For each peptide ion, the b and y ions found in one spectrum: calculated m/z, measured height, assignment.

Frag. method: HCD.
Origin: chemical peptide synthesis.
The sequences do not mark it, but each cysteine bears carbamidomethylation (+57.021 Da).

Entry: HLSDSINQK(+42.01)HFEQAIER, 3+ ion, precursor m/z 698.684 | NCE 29
```
922.450,100 y15^2
251.150,66 b2
892.452,34 y7
1029.511,32 y8
978.992,29 y16^2
745.384,23 y6
515.259,16 y8^2
821.421,15 y13^2
175.119,14 y1
1065.532,12 b9
601.799,10 b10^2
721.363,10 y11^2
488.283,9 y4
895.427,9 b8
417.246,5 y3
600.312,5 y9^2
616.341,5 y5
304.162,4 y2
653.325,4 b6
777.905,4 y12^2
1199.617,4 y9
453.209,3 b4
675.333,3 b11^2
839.403,3 b14^2
878.934,3 y14^2
1441.718,3 y11
```

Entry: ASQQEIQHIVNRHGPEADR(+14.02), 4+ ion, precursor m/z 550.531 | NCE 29
```
632.654,100 b17^3
638.329,76 y16^3
595.643,55 y15^3
582.797,44 y10^2
639.339,35 y11^2
710.026,31 y18^3
552.629,26 y14^3
681.016,22 y17^3
707.869,22 y12^2
159.076,19 b2
771.898,19 y13^2
533.263,16 y9^2
189.135,15 y1
472.248,14 y12^3
828.440,11 y14^2
514.934,8 y13^3
892.961,7 y15^2
304.162,3 y2
601.294,3 y5
658.315,3 y6
956.990,3 y16^2
287.135,2 b3
426.562,2 y11^3
```

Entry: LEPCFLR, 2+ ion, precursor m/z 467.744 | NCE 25
```
346.681,100 y5^2
692.355,60 y5
243.134,21 b2
595.302,4 y4
435.271,3 y3
175.119,1 y1
```

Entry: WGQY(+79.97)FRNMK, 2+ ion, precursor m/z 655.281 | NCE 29
```
562.241,100 y8^2
1123.475,80 y8
938.395,54 y6
695.366,44 y5
533.731,27 y7^2
147.113,25 y1
1066.454,22 y7
372.167,20 b3
244.108,19 b2
548.297,15 y4
1163.449,14 b8
278.153,13 y2
392.196,10 y3
615.196,10 b4
516.708,9 b7^2
582.228,9 b8^2
1032.409,9 b7
918.366,6 b6
```

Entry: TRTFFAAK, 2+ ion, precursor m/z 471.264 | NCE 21
```
795.415,100 b7
147.113,59 y1
724.378,48 b6
218.150,32 y2
653.341,15 b5
362.692,9 b6^2
684.372,9 y6
289.187,8 y3
398.211,7 b7^2
436.255,4 y4
506.272,4 b4
258.156,2 b2
327.174,2 b5^2
```

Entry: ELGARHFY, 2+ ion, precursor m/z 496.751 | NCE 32
```
750.368,100 y6
664.353,34 b6
406.214,28 b7^2
329.150,17 y2
182.081,15 y1
432.230,14 y7^2
527.294,12 b5
811.421,12 b7
863.452,10 y7
375.688,9 y6^2
243.134,6 b2
693.347,6 y5
332.680,5 b6^2
466.208,5 y3
622.310,5 y4
```

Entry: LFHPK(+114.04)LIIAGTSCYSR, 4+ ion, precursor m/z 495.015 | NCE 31
```
425.214,100 y3
585.245,82 y4
672.277,61 y5
262.151,37 y2
398.219,34 b3
850.493,20 b6
495.271,19 b4
963.577,17 b7
175.119,16 y1
293.126,16 y4^2
482.292,15 b7^2
425.750,10 b6^2
830.346,10 y7
538.834,8 b8^2
737.409,8 b5
261.160,7 b2
901.383,7 y8
1076.661,7 b8
336.642,6 y5^2
369.208,6 b5^2
574.353,6 b9^2
773.325,5 y6
213.111,3 y3^2
383.238,3 b9^3
620.821,3 y11^2
1147.699,3 b9
601.647,2 b15^3
```

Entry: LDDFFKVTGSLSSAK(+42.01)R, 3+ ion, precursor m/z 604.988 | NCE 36
```
590.326,100 y5
948.511,53 y9
503.294,45 y4
1047.579,31 y10
847.463,29 y8
175.119,18 y1
229.118,18 b2
416.262,16 y3
344.145,15 b3
703.410,14 y6
345.224,9 y2
588.341,8 y11^2
790.442,8 y7
1175.674,8 y11
865.445,6 b7
491.214,5 b4
1110.547,5 b10
638.282,2 b5
661.875,2 y12^2
766.377,2 b6
850.436,2 y15^2
1322.743,2 y12
252.150,1 y4^2
295.666,1 y5^2
792.923,1 y14^2
```

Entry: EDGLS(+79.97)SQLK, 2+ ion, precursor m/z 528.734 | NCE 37
```
147.113,100 y1
260.197,50 y2
475.287,19 y4
642.286,18 y5
245.077,16 b2
388.255,9 y3
302.098,5 b3
```

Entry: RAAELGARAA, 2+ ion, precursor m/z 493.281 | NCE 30
```
413.238,100 b8^2
558.336,42 y6
428.225,36 b4
758.416,34 y8
829.453,33 y9
448.757,22 b9^2
445.252,19 y5
598.331,19 b6
161.092,18 y2
687.378,18 y7
669.368,17 b7
541.309,13 b5
228.146,9 b2
335.188,7 b7^2
299.669,5 b6^2
```

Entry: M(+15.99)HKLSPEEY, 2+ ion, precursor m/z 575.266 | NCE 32
```
182.081,100 y1
613.313,67 b5
484.729,64 b8^2
285.102,56 b2
839.408,51 b7
420.208,40 b7^2
537.219,37 y4
413.197,33 b3
526.281,29 b4
968.451,28 b8
865.430,25 y7
355.686,13 b6^2
311.124,12 y2
1002.489,9 y8
624.251,8 y5
501.748,7 y8^2
710.365,4 b6
307.160,3 b5^2
```